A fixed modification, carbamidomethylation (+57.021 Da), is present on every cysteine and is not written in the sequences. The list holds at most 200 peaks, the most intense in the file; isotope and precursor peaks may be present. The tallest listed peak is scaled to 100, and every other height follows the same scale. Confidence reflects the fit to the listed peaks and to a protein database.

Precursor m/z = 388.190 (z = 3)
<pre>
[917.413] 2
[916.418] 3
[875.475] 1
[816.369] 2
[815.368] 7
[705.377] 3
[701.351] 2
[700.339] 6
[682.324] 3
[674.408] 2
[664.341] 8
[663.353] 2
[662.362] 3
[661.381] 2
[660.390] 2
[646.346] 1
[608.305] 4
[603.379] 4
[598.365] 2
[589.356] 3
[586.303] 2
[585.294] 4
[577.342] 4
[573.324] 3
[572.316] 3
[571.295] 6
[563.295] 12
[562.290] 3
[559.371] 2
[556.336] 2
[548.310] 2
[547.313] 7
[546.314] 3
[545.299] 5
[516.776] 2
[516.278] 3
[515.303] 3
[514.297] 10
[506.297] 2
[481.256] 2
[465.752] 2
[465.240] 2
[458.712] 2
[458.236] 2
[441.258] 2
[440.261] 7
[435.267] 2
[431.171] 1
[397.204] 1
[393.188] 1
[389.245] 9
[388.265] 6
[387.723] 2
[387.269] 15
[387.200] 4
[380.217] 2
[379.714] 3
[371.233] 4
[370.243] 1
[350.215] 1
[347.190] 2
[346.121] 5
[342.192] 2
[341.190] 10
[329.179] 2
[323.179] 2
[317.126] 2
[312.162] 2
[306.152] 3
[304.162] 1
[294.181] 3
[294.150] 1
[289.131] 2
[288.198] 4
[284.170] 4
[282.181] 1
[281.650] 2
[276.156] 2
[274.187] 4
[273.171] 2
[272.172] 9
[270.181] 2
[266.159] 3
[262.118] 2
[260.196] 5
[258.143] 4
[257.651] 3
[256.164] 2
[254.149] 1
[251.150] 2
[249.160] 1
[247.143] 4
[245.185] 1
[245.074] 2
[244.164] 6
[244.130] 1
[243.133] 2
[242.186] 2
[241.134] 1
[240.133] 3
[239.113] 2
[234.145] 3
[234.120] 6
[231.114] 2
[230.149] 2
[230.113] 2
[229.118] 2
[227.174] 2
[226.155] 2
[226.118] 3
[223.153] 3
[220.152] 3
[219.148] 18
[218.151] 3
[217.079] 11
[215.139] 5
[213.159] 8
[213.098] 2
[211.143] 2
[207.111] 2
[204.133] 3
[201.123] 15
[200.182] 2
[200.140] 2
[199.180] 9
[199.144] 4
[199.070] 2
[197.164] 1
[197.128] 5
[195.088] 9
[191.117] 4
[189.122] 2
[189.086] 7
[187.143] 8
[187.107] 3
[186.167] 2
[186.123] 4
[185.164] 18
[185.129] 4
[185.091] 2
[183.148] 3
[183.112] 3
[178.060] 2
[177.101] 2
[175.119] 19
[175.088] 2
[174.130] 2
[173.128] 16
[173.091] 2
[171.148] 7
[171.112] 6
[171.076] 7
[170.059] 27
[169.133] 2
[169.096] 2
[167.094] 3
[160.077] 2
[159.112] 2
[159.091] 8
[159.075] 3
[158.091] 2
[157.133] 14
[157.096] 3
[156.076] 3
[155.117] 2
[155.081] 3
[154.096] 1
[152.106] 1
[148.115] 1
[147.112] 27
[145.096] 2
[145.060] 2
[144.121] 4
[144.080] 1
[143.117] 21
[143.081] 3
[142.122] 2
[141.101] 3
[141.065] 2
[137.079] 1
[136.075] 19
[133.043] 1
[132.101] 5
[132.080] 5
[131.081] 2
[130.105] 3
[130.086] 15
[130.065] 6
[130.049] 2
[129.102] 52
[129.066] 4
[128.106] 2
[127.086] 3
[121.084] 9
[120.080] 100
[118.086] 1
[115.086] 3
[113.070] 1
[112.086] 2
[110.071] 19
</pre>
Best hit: FVTDEMVGHK
How sure: firm
Lower-ranked matches: -
Mods: none | Formula: C51H79N13O16S | Theoretical neutral mass: 1161.5488 Da | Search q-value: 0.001 | Peptide ends: one end was not made by the enzyme
Ions assigned:
120.080  imm F
129.102  y1-H2O
147.112  y1
110.071  imm H
219.148  a2
130.086  y1-NH3
341.190  y3
121.084  imm F iso1
440.261  y4
815.368  y7
700.339  y6
571.295  y5
346.121  internal TDE
284.170  y2
247.143  b2
266.159  y2-H2O
916.418  y8
220.152  a2 iso1
682.324  y6-H2O
816.369  y7 iso1
323.179  y3-H2O
917.413  y8 iso1
458.712  y8^2
342.192  y3 iso1
148.115  y1 iso1

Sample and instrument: Sample conditions: organism: human gut metagenome; material: feces (ex vivo cultured gut microbiota). The protease here was trypsin. Measured on Orbitrap Exploris 480 (HCD).